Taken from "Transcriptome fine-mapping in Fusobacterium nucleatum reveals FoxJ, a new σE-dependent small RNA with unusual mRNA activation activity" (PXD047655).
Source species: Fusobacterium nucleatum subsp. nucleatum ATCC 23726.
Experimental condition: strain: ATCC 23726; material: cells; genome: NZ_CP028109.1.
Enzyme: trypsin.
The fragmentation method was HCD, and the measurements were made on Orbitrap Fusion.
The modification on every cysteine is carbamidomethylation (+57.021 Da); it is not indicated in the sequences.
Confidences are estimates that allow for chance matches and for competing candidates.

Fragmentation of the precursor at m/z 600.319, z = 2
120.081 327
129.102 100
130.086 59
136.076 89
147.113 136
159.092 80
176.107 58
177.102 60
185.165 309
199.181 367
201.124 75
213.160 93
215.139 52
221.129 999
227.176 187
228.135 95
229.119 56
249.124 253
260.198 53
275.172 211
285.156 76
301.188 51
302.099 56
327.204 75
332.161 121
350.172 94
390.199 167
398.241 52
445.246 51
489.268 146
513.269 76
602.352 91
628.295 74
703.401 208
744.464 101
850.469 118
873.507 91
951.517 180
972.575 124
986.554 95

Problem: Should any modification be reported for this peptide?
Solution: No, none to report.

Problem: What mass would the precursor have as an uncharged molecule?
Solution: Using (m/z − 1.00728) × 2, the mass is 1198.623 Da.

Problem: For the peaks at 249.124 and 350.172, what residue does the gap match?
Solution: The gap is 101.048, which matches threonine (T), residue mass 101.048.

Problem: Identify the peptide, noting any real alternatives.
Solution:
1) TFTFTLVDGAK, probability 99%

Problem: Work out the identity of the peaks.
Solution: 221.129 (a2), 120.081 (immonium F), 185.165 (internal-LV-CO), 249.124 (b2), 275.172 (y3), 703.401 (y7), 951.517 (y9), 390.199 (y4), 489.268 (y5), 147.113 (y1), 332.161 (b3-H2O), 850.469 (y8), 129.102 (y1-H2O), 350.172 (b3), 213.160 (internal-LV), 602.352 (y6), 201.124 (y2-NH3), 130.086 (y1-NH3), 215.139 (internal-TL)